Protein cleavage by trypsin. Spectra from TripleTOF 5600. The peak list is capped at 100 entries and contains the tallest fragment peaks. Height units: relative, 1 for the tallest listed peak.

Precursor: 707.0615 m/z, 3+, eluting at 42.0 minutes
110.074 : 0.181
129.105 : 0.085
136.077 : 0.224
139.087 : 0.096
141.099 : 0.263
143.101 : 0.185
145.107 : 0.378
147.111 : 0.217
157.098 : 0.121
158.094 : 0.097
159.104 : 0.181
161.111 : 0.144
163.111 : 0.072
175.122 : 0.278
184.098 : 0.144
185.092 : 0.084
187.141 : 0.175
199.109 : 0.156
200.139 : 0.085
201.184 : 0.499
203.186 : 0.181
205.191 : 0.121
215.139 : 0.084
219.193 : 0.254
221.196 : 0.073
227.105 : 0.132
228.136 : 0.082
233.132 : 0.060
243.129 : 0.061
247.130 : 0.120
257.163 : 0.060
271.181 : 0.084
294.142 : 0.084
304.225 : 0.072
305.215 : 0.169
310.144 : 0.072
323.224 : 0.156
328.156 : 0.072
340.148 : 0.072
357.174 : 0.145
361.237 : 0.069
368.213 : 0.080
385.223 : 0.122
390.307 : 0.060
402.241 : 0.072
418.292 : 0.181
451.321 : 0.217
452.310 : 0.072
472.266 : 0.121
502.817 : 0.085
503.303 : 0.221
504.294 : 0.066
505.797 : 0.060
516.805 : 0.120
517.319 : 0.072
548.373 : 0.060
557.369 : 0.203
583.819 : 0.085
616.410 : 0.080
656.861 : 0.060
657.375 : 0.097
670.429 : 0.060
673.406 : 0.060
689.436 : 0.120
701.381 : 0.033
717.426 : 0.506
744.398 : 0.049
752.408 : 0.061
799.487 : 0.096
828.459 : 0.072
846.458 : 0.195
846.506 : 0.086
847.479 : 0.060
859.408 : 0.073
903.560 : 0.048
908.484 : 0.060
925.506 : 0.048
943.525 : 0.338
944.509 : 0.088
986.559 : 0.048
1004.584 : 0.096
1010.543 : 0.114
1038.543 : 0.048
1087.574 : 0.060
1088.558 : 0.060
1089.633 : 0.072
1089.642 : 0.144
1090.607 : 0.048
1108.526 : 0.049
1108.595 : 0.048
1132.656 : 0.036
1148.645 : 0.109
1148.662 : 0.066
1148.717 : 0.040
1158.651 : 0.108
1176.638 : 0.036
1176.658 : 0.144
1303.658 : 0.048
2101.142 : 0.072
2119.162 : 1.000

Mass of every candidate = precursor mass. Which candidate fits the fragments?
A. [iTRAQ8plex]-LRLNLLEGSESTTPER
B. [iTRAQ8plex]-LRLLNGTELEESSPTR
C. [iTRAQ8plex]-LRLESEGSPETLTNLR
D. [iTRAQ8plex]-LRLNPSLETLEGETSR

C, which is [iTRAQ8plex]-LRLESEGSPETLTNLR.

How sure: 0.99
Labelled peaks:
* 158.094 = y1-NH3+
* 175.122 = y1+
* 271.181 = y2-NH3+
* 305.215 = whole tag
* 385.223 = y3-NH3+
* 390.307 = a1+
* 402.241 = y3+
* 418.292 = b1+
* 472.266 = y8++
* 503.303 = y4+
* 516.805 = b6++
* 557.369 = b2-NH3+
* 701.381 = precursor-NH3+++
* 717.426 = y6+
* 752.408 = b11++
* 799.487 = b4-NH3+
* 828.459 = y7-H2O+
* 846.458 = y7+
* 903.560 = b5+
* 925.506 = y8-H2O+
* 943.525 = y8+
* 1087.574 = y10+
* 1089.633 = b7+
* 1148.662 = a8+
* 1158.651 = b8-H2O+
* 1176.658 = b8+
* 1303.658 = y12+
* 2119.162 = precursor+